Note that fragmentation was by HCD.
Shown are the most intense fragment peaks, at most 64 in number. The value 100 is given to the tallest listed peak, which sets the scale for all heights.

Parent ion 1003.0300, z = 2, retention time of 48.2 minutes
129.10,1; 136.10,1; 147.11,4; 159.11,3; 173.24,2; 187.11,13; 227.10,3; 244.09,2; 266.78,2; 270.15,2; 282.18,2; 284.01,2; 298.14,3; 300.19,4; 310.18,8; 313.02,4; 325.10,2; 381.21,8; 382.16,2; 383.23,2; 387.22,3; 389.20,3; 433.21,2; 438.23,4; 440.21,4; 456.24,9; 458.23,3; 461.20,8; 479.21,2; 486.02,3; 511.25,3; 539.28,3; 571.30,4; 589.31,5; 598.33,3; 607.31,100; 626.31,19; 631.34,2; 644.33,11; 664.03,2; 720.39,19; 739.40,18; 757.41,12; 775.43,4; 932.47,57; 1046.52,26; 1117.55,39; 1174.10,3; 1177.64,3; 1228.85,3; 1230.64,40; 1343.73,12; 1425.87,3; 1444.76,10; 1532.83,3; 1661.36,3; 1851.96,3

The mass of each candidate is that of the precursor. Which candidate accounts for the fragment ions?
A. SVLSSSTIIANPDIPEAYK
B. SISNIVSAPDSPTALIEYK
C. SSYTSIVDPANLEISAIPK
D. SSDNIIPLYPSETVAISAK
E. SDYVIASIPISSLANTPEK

A; SVLSSSTIIANPDIPEAYK. Counting the matched b and y ions gives 15 for A, 2 for B, 1 for C, 1 for D and 1 for E.

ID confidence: firm, 99%
Peaks accounted for:
129.10 → y1-H2O
147.11 → y1
159.11 → a2
187.11 → b2
227.10 → internal PE
282.18 → b3-H2O
298.14 → internal PEA
300.19 → b3
310.18 → y2
381.21 → y3
387.22 → b4
389.20 → internal SSTI
440.21 → internal NPDI
456.24 → b5-H2O
461.20 → internal PEAY
607.31 → y5
644.33 → b7-H2O
720.39 → y6
757.41 → b8-H2O
775.43 → b8
932.47 → y8
1046.52 → y9
1117.55 → y10
1230.64 → y11
1343.73 → y12
1444.76 → y13